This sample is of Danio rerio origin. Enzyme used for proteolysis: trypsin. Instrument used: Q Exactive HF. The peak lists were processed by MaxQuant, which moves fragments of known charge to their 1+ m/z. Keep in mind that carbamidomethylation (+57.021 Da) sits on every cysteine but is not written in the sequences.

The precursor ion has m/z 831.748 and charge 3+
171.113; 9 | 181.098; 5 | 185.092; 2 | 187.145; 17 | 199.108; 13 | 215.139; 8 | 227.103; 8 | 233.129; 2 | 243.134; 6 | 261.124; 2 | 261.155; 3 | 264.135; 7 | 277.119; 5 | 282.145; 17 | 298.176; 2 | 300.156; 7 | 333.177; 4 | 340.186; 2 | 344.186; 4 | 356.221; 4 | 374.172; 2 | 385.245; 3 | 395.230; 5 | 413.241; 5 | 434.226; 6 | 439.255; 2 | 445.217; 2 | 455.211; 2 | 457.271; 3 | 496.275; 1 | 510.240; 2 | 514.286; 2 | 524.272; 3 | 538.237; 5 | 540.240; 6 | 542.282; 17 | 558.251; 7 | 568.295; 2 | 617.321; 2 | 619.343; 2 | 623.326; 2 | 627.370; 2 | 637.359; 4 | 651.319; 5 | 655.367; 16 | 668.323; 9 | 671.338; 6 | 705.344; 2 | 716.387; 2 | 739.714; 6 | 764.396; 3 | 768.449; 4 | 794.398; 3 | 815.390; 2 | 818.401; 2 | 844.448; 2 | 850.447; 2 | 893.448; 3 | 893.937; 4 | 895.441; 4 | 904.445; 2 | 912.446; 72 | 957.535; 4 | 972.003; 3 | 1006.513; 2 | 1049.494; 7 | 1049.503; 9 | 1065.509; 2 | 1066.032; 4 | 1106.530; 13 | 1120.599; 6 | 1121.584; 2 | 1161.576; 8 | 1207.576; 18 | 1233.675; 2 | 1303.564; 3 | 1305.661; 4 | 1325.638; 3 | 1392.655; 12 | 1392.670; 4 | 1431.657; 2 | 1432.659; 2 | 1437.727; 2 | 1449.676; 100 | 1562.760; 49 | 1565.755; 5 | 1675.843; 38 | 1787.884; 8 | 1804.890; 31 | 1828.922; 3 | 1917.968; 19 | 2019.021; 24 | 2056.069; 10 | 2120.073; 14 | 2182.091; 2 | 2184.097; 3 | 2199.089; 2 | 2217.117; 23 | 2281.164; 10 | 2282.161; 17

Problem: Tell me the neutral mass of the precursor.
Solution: Evaluating 3 × (m/z − 1.00728) gives 2492.222 Da.

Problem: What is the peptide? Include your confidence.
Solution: [Acetyl]-AYPTTLELIGGQTGHPFSFTGEK
P(correct): 0.99

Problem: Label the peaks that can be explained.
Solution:
y3 333.177
y4 434.226
y6 668.323
y7 815.390
y8 912.446
y9 1049.503
y10 1106.530
y11 1207.576
y13 1392.655
y14 1449.676
y15 1562.760
y16 1675.843
y17 1804.890
y18 1917.968
y19 2019.021
y20 2120.073
y21 2217.117
y21+++ 739.714
b2 277.119
b3 374.172
b7 818.401
y5-H2O++ 282.145
y14-H2O 1431.657
y14-NH3 1432.659
y17-H2O++ 893.937
y21-H2O 2199.089
b5-H2O 558.251
b6-H2O 671.338
b17-H2O++ 904.445
int(IG) 171.113
int(PT-H2O) 181.098
int(TL-CO) 187.145
int(PT) 199.108
int(TL) 215.139
int(YP-CO) 233.129
int(LE) 243.134
int(YP) 261.124
int(PTT) 300.156
int(LEL) 356.221
int(PTTL) 413.241
int(PTTLE) 542.282
int(PTTLEL) 655.367